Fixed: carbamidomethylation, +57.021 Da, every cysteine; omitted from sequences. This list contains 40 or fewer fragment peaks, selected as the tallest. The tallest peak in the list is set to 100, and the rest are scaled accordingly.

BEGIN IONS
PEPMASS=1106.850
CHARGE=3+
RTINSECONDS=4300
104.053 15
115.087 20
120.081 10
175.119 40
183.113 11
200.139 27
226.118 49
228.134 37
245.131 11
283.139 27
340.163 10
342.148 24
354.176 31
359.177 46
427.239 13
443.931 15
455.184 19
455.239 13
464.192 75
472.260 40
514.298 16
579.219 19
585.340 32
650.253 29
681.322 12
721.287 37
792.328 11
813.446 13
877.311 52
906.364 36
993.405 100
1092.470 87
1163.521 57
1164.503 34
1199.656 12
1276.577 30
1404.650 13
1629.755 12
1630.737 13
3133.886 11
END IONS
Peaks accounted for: [(993.405, "y9"), (1092.470, "y10"), (464.192, "y3"), (1163.521, "y11"), (226.118, "int(PQ)"), (359.177, "b3"), (175.119, "y1"), (472.260, "b4"), (228.134, "b2"), (721.287, "y6"), (906.364, "y8"), (585.340, "b5"), (354.176, "int(PQGA)"), (1276.577, "y12"), (650.253, "y5"), (200.139, "a2"), (283.139, "int(PQG)"), (342.148, "b3-NH3"), (455.184, "int(DPQN)"), (579.219, "y4"), (104.053, "Imm-M"), (813.446, "b7"), (1404.650, "y14"), (455.239, "b4-NH3"), (1629.755, "y16"), (245.131, "int(ML)"), (792.328, "y7"), (340.163, "int(PQN)"), (120.081, "Imm-F")]
Proposed peptide: QVMLIIDPQNDFCDPQGALAVSNAAADCER (99%)
Modifications: only the fixed ones
Monoisotopic mass: 3317.5115 Da
Intensity explained: 82%
From protein: Isochorismatase family protein (FUT82_14095, A0AAE6IW25)
Order not fixed by the main ion series: Q1-V2, I6-D7, P8-D14, P15-Q16, G17-A18, C28-E29

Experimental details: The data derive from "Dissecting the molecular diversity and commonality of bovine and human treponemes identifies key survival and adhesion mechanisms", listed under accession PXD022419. Sample details: material: cell pellet. Digest: trypsin. Instrument for these spectra: Q Exactive.